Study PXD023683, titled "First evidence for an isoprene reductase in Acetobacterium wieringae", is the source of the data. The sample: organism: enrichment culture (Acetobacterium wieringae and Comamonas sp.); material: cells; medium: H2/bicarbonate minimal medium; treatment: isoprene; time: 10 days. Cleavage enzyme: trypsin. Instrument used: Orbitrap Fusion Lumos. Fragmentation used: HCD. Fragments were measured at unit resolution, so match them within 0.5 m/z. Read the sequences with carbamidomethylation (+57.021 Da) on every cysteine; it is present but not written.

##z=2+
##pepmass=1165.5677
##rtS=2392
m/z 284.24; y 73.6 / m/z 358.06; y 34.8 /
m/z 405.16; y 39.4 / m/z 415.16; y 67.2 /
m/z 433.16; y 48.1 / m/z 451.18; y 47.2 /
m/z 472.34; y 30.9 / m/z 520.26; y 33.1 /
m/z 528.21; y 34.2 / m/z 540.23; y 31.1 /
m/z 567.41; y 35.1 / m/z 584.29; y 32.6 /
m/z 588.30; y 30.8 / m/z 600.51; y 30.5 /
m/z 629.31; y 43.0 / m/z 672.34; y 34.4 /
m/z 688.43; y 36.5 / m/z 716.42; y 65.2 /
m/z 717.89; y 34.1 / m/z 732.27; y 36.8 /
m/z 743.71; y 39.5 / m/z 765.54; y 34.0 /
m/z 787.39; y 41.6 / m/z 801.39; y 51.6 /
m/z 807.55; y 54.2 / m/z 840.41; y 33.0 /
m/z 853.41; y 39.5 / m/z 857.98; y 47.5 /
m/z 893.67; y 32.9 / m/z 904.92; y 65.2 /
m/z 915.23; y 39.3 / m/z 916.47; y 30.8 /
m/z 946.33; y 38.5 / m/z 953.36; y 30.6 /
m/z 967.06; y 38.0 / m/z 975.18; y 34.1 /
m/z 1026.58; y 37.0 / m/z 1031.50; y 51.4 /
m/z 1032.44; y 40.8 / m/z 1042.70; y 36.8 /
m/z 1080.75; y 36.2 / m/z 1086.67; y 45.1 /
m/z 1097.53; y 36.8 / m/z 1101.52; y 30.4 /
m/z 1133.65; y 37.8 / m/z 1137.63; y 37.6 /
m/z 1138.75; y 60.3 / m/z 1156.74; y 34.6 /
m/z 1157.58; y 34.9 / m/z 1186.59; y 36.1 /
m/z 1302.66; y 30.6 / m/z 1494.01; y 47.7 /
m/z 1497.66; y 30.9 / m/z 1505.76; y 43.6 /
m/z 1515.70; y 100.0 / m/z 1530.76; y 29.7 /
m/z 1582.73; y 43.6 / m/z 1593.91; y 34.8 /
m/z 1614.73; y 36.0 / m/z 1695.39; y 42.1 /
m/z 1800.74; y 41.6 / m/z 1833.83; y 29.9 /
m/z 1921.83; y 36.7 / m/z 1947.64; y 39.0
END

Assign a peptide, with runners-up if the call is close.
AIVVFGEVGDQAIDEASTLGTTH (90%)

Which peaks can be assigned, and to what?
[(284.24, "b3"), (358.06, "y3"), (415.16, "y4"), (528.21, "y5"), (629.31, "y6"), (672.34, "y13^2+"), (688.43, "a7"), (716.42, "b7 or y7"), (787.39, "y8"), (916.47, "y9"), (1031.50, "y10"), (1032.44, "y10 iso1"), (1097.53, "b11-H2O"), (1156.74, "precursor-H2O^2+"), (1186.59, "b12"), (1515.70, "y15"), (1614.73, "y16"), (1800.74, "y18")]

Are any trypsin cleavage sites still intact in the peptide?
Zero.

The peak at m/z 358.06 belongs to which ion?
m/z 358.06 = y3; the last 3 residues (TTH), charge 1+.